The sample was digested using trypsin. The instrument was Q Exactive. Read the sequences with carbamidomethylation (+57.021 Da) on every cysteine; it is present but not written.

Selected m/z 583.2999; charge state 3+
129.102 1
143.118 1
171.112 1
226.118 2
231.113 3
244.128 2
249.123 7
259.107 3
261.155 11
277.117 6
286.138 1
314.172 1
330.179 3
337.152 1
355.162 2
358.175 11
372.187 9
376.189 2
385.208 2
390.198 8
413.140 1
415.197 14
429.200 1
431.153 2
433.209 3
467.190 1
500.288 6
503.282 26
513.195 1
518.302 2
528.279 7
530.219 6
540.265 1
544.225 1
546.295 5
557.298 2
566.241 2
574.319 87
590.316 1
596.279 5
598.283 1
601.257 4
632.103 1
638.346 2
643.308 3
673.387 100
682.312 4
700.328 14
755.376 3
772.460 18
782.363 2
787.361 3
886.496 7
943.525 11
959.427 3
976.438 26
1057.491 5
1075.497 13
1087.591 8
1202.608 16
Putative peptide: EFVGIDGSGNVVALENK, 0.99
Molecular formula: C76H122N20O27; Mass error: -0.5 ppm; Cleavages seen: 13 of 16; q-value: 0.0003; Precursor neutral mass: 1746.878 Da
Ions assigned: 261.155 = y2, 390.198 = y3, 503.282 = y4, 574.319 = y5, 673.387 = y6, 772.460 = y7, 886.496 = y8, 943.525 = y9, 1087.591 = y11, 1202.608 = y12, 277.117 = b2, 376.189 = b3, 433.209 = b4, 546.295 = b5, 976.438 = b10, 1075.497 = b11, 129.102 = y1-H2O, 244.128 = y2-NH3, 372.187 = y3-H2O, 557.298 = y5-NH3, 259.107 = b2-H2O, 358.175 = b3-H2O, 415.197 = b4-H2O, 528.279 = b5-H2O, 643.308 = b6-H2O, 700.328 = b7-H2O, 787.361 = b8-H2O, 959.427 = b10-NH3, 1057.491 = b11-H2O, 249.123 = a2, 143.118 = internal-GI-CO, 171.112 = internal-GI, 286.138 = internal-GID, 314.172 = internal-ALE, 385.208 = internal-VGID